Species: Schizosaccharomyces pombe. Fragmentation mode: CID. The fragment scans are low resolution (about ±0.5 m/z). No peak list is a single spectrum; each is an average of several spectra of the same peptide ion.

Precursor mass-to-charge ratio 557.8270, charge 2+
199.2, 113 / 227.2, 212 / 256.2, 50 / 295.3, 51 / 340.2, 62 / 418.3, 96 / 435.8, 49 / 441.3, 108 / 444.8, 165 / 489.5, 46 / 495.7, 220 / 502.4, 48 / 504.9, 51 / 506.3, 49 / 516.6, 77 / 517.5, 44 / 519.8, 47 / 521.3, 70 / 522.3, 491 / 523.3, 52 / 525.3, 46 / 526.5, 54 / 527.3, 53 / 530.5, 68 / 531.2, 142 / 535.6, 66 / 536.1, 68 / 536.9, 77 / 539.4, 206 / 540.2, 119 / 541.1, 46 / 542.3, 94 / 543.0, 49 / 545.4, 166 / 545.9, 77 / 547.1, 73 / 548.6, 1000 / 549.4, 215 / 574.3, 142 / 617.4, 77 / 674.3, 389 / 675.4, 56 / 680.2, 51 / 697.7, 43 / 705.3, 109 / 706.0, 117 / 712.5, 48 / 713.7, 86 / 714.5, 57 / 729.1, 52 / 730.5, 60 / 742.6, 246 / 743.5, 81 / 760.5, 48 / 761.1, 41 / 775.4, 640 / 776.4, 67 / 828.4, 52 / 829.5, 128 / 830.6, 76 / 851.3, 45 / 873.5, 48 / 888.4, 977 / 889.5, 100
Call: ILITGDLNAGK 99%
Backbone bonds with an ion: 5 of 10
Explained peaks: {"199.2": "a2", "227.2": "b2", "340.2": "b3", "441.3": "b4", "444.8": "y9^2", "502.4": "y5", "548.6": "precursor-H2O^2", "617.4": "y6", "674.3": "y7", "675.4": "y7+i", "775.4": "y8", "776.4": "y8+i", "888.4": "y9", "889.5": "y9+i"}